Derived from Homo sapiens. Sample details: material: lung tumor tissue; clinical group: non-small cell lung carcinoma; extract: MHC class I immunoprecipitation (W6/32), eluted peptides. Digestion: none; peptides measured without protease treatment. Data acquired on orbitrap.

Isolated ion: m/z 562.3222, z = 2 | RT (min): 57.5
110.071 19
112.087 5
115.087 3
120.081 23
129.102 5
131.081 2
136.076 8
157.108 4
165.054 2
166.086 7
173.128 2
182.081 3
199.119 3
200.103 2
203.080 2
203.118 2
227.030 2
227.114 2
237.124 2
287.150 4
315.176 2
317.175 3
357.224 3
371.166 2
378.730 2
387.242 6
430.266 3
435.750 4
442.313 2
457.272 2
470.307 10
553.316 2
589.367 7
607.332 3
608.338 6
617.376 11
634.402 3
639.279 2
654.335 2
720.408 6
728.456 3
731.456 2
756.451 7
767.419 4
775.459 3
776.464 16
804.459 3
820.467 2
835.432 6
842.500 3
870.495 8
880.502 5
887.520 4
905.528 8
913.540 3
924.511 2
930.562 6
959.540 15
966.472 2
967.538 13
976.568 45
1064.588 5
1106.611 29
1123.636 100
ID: RSLLFRNAF (firm)
Mods: none
Calculated monoisotopic mass: 1122.6298 Da
Precursor error: +0.0 ppm
Backbone bonds with an ion: 8 of 8
Stretches of unproven order: none
Matched peaks: 1123.636 [prec], 120.081 [Imm-F], 967.538 [y8], 617.376 [b5], 470.307 [b4], 870.495 [b7-NH3], 166.086 [y1], 756.451 [b6-NH3], 387.242 [b6++], 112.087 [Imm-R-NH3], 880.502 [y7], 887.520 [b7], 767.419 [y6], 435.750 [b7-NH3++], 357.224 [b3], 553.316 [prec-H2O++], 654.335 [y5], 227.114 [b2-NH3], 442.313 [a4], 378.730 [b6-NH3++], 237.124 [y2]
Probable co-eluting peptide: GTMDMSITRL/2 at m/z 562.78, with 589.367 [y5], 720.408 [y6], 835.432 [y7], 966.472 [y8]